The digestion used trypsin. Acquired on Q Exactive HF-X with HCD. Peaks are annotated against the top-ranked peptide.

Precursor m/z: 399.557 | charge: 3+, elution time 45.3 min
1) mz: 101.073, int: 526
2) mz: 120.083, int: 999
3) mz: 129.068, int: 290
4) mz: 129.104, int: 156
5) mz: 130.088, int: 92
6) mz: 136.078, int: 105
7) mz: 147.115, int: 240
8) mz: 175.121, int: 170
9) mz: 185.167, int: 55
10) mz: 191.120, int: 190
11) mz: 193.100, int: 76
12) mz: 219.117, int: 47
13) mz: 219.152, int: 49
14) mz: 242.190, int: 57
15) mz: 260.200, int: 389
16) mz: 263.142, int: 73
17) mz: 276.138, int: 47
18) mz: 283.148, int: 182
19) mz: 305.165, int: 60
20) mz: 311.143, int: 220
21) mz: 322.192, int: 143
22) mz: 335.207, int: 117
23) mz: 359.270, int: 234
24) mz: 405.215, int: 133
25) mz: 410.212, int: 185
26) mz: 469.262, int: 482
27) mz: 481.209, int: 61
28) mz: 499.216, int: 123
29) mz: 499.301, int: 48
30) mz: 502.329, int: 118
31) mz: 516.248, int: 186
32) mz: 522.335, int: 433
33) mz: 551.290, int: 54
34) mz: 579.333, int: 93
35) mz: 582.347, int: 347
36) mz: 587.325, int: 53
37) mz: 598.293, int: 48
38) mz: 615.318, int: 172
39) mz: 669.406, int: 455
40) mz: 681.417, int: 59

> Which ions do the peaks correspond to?
175.121 (y1), 322.192 (y2), 469.262 (y3), 582.347 (y4), 681.417 (y5), 516.248 (b5), 615.318 (b6), 305.165 (y2-NH3), 499.216 (b5-NH3), 598.293 (b6-NH3), 587.325 (a6), 101.073 (immonium Q), 120.083 (immonium F)

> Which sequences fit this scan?
KGDSQVLFFR
Probability correct: 99%
Probably mixed in: GAFYVLK (2+, m/z 399.24): 129.068 (b2), 147.115 (y1), 260.200 (y2), 276.138 (b3), 359.270 (y3), 522.335 (y4), 669.406 (y5)